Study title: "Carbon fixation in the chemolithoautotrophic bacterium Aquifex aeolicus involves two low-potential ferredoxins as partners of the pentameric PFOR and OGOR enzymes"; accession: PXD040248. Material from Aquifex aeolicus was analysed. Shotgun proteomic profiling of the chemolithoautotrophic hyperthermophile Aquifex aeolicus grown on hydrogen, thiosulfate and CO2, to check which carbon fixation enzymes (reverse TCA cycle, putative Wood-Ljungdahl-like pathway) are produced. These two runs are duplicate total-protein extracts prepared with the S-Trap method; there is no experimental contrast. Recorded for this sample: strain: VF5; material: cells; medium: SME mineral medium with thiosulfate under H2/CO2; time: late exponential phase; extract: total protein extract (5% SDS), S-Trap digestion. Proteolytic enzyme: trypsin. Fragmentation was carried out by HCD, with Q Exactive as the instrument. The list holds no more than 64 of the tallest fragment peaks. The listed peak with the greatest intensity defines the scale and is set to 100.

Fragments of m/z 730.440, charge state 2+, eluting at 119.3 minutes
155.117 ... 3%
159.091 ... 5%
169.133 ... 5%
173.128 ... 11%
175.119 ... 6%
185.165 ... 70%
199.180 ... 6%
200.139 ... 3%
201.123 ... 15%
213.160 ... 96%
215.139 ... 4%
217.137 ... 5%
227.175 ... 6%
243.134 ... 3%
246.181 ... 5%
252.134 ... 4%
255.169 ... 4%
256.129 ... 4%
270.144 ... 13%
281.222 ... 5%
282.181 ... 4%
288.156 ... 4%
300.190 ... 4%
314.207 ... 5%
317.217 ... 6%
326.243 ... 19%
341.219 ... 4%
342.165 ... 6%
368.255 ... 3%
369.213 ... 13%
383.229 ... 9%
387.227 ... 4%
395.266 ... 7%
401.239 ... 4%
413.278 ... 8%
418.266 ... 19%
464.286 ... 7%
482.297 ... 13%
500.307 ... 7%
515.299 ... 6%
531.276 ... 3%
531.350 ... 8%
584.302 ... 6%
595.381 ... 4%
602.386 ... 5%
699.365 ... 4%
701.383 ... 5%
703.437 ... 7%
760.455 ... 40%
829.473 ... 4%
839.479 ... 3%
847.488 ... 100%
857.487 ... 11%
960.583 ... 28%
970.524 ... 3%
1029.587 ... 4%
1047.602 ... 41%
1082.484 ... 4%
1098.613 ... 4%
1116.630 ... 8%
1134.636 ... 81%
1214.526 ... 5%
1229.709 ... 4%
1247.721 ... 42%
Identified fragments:
246.181	y2 +VK
317.217	y3 +A
418.266	y4 +T
531.350	y5 +I
602.386	y6 +A
703.437	y7 +T
760.455	y8 +G
847.488	y9 +S
1047.602	y11 +SI
1134.636	y12 +S
1247.721	y13 +L
213.160	b2 +VL
326.243	b3 +L
413.278	b4 +S
500.307	b5 +S
300.190	y3-NH3
401.239	y4-NH3
829.473	y9-H2O
1029.587	y11-H2O
515.299	y11-H2O++
1116.630	y12-H2O
1229.709	y13-H2O
395.266	b4-H2O
482.297	b5-H2O
595.381	b6-H2O
185.165	a2
173.128	LS-CO internal
199.180	LL-CO internal
201.123	LS internal
215.139	IT internal
227.175	LL internal
270.144	LSS-H2O internal
288.156	LSS internal
314.207	LLS internal
387.227	TAIT internal
Candidate sequences:
1. VLLSSISGTAITAVK (near certain)
Chemical formula: C65H118N16O21
Monoisotopic mass: 1458.8657 Da
Matched intensity: 80%
Backbone bonds with an ion: 12 of 14
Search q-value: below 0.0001
Source protein: DNA-directed RNA polymerase subunit alpha (rpoA, O66483)
Protein positions: 43-57
Species: Aquifex aeolicus
Stretches of unproven order: V1-L2, V14-K15